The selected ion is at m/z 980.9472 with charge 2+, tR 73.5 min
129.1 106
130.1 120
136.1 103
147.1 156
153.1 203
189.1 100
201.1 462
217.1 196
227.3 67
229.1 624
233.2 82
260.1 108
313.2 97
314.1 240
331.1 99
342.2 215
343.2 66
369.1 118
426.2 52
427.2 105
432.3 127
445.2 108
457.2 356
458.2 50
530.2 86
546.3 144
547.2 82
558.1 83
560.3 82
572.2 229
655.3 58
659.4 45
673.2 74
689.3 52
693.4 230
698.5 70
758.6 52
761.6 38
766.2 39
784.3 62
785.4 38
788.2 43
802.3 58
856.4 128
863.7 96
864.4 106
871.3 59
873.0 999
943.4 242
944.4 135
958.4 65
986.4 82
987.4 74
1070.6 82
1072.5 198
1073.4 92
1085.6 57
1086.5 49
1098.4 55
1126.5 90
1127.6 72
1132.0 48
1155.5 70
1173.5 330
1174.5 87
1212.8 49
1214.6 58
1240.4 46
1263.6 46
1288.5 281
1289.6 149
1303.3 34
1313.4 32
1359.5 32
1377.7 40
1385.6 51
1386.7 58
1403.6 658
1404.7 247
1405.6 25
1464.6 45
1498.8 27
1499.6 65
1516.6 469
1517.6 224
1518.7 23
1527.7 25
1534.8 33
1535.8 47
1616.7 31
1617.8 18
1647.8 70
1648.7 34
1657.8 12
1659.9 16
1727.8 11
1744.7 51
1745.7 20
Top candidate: SEPMLN[Deamidated]DTESYFNTAIK
Match confidence: firm
Next best: none close
Modified residues: deamidation on N6 | Formula: C85H129N19O32S | Calculated monoisotopic mass: 1959.8772 Da | Mass error: +1.4 ppm | Matched intensity: 60% | Bonds covered: 15 of 16 | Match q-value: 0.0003 | Observed mass: 1959.880 Da | Residues the ladder does not order: S1-E2
Fragment annotation: y1-18 (129.1), y1-17 (130.1), imm. Y (136.1), y1 (147.1), a2 (189.1), b2 (217.1), y2 (260.1), y3-18 (313.2), b3 (314.1), y3 (331.1), b4-18 (427.2), y4 (432.3), b4 (445.2), a5 (530.2), y5 (546.3), b6-18 (655.3), b6 (673.2), y6 (693.4), b7 (788.2), y7 (856.4), b8-18 (871.3), y15^2 (873.0), y8 (943.4), y8 13C (944.4), y9 (1072.5), y9 13C (1073.4), y10-18 (1155.5), y10 (1173.5), y10 13C (1174.5), a11 (1240.4), y11 (1288.5), y11 13C (1289.6), y12-18 (1385.6), y12 (1403.6), y12 13C (1404.7), y13-18 (1498.8), y13-17 (1499.6), y13 (1516.6), y13 13C (1517.6), y14 (1647.8), y14 13C (1648.7), y15-17 (1727.8), y15 (1744.7), y15 13C (1745.7)

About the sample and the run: The peptides result from digestion with trypsin. MS/MS on Orbitrap Fusion, fragmentation by HCD. Expect fragment mass errors of up to 0.5 m/z.